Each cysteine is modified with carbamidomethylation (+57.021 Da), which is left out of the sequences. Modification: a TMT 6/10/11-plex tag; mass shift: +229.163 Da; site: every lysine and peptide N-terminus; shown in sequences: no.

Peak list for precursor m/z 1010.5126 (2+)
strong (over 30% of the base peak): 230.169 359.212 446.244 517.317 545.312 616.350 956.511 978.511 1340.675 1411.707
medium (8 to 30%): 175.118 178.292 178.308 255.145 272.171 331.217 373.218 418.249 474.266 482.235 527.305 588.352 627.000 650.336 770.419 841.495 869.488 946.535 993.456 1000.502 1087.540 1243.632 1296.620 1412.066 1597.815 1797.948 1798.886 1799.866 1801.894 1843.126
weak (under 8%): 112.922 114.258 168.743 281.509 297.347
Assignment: ESVAPGVSPTSASM[Oxidation]TTPR 0.99
Mods: oxidation on M14 | Molecular formula: C81[13C]4H143N22[15N]O31S | Monoisotopic mass: 2019.0146 Da | Share of listed intensity explained: 82% | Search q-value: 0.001 | Protein: Agrin (Agrn, A2ASQ1) | Residues: 866-883 | Order not shown by the fragments: P5-G6, P9-M14
Ion assignments: {"y1": 175.118, "y2": 272.171, "y3": 373.218, "y4": 474.266, "b1": 359.212, "b2": 446.244, "b3": 545.312, "b4": 616.350, "b6": 770.419, "b7": 869.488, "b8": 956.511, "y2-NH3": 255.145, "y10-CH4SO": 1000.502, "y11-CH4SO": 1087.540, "y13-CH4SO": 1243.632, "y14-CH4SO": 1340.675, "y15-CH4SO": 1411.707, "y17-CH4SO": 1597.815, "b3-H2O": 527.305, "a1": 331.217, "a2": 418.249, "a3": 517.317, "a4": 588.352, "a7": 841.495, "precursor-CH4SO²⁺": 978.511, "tag ion": 230.169}

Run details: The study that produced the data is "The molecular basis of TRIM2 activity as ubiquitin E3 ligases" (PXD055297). Species listed for the study: Homo sapiens and Mus musculus. Lysis, reduction/alkylation, SP3 trypsin digestion, TMT isobaric labelling, pooling, offline high pH reversed-phase fractionation; nanoLC C18 with DDA on Orbitrap Fusion Lumos, positive mode. Conditions of this sample: method: TMT isobaric labelling, high pH reversed-phase fractionation, nanoLC-MS/MS DDA; fraction: fraction 7. The protease here was trypsin. The spectra were recorded with HCD fragmentation.